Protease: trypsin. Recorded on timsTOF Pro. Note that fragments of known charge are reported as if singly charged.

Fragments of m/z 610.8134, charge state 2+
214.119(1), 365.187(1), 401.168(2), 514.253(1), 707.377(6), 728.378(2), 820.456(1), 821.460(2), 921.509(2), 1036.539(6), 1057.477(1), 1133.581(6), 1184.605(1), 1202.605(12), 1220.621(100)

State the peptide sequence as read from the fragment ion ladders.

Since the precursor at m/z 610.8134 has charge 2+, its neutral mass is 1219.612 Da.

With water plus a proton (19.018) as the starting point, the y ladder from the C-terminus reads:
y(n) 365.187: +346.169 = an unread stretch
y(n) 707.377: +342.190 = perhaps R + W (order unknown)
y(n) 820.456: +113.079 = L/I
y(n) 921.509: +101.053 = T
y(n) 1036.539: +115.030 = D
y(n) 1133.581: +97.042 = P
MH+ minus the last y ion: 87.04 = S

b series from the N-terminal end, starting value H+ (1.007):
b(n) 401.168: +400.161 = an unread stretch
b(n) 514.253: +113.085 = L/I
b(n) 728.378: +214.125 = perhaps L/I + T (order unknown)

Across the two ladders, b 728.378 to the complement of y 365.187: 128.06 = Q

The steps fix SPDTL[214.125 Da]Q[346.169 Da], where a mass stands for residues that they leave open. I and L are not distinguished.

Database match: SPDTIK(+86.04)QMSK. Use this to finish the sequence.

214.125: K(+86.04), 214.132 by calculation
346.169: MSK, 346.167 by calculation
The peptide's calculated mass is 1219.612 Da.

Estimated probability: 0.90
Fragment ions:
* 365.187 = y(3)
* 707.377 = y(5)
* 820.456 = y(6)
* 921.509 = y(7)
* 1036.539 = y(8)
* 1133.581 = y(9)
* 401.168 = b(4)
* 514.253 = b(5)
* 728.378 = b(6)
* 1057.477 = b(9)-NH3
* 1220.621 = parent